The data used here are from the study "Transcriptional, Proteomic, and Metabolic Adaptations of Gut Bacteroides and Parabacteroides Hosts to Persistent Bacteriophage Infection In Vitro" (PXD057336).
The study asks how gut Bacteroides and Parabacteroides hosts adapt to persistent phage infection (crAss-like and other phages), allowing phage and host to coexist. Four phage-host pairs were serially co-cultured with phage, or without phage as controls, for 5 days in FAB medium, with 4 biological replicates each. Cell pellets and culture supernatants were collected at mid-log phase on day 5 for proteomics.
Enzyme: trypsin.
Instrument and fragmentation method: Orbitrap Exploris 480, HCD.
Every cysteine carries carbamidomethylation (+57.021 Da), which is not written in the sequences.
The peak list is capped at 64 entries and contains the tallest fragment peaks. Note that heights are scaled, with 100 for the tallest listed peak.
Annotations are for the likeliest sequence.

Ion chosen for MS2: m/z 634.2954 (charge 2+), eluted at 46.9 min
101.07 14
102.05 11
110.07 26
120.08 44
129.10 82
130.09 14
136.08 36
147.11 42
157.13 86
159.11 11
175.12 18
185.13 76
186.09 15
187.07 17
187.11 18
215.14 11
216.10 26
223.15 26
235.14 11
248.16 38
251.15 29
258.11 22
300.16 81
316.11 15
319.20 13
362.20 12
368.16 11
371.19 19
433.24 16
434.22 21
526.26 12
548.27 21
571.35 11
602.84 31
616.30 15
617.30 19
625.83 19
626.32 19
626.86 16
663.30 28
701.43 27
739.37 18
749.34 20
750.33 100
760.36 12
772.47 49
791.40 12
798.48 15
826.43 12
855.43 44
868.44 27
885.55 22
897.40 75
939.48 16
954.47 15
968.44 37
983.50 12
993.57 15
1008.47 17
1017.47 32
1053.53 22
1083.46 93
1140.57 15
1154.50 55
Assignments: 120.08 is F immonium, 129.10 is y1-H2O, 130.09 is y1-NH3, 147.11 is y1, 157.13 is a2, 185.13 is b2, 186.09 is internal AN, 187.07 is internal AD, 216.10 is internal NT, 248.16 is y2, 258.11 is internal ADA, 300.16 is b3, 362.20 is y3, 371.19 is b4, 433.24 is y4, 548.27 is y5, 663.30 is y6, 750.33 is y7, 897.40 is y8, 968.44 is y9, 1083.46 is y10, 1154.50 is y11
Top hit: IADAFSN(+0.98)DANTK
How sure: 0.98
Formula: C53H82N14O22
Monoisotopic mass: 1266.5728 Da
Mass error: +2.7 ppm
Backbone bonds with an ion: 11 of 11
Order not fixed by the main ion series: none